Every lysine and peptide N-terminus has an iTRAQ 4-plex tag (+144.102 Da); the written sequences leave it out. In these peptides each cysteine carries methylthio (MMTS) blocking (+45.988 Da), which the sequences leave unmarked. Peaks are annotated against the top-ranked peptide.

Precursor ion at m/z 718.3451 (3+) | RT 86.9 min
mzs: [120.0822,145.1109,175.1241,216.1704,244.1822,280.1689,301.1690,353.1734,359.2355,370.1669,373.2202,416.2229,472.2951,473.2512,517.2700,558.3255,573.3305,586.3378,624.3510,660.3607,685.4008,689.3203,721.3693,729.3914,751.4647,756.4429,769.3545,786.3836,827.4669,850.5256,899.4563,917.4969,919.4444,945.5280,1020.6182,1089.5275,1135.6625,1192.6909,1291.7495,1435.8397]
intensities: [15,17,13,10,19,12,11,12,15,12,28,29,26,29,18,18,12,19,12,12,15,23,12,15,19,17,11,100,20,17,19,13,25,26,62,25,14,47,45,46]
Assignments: 517.2700 y4, 689.3203 y6 +GD, 786.3836 y7 +P, 899.4563 y8 +I, 244.1822 b1 +V, 373.2202 b2 +E, 472.2951 b3 +V, 573.3305 b4 +T, 660.3607 b5 +S, 919.4444 b8 +SGD, 769.3545 y7-NH3, 729.3914 b6-H2O, 1089.5275 b10-H2O, 120.0822 immonium F, 145.1109 intact tag
Assignment: VEVTSSGDSTFIPGDQVDR
Est. probability: 0.99
Alternative assignments: none in contention
Modified residues: only the fixed ones
Molecular formula: C88[13C]3H145N24[15N]O35
Precursor error: -12.6 ppm
Intensity explained: 40%
Backbone bonds with an ion: 10 of 18
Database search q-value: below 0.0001
Protein's organism: Acidithiobacillus ferrooxidans
Precursor neutral mass: 2152.013 Da

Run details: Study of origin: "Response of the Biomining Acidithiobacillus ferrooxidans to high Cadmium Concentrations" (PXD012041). Organism: Acidithiobacillus ferrooxidans ATCC 53993. Sample conditions: strain: ATCC 53993; material: cells; itraq mix: control (114), adapted to 100 mM CdSO4 (115), 60 min shock in 75 mM CdSO4 (116). Digestion of the proteins employed trypsin. The spectra were recorded on TripleTOF 5600.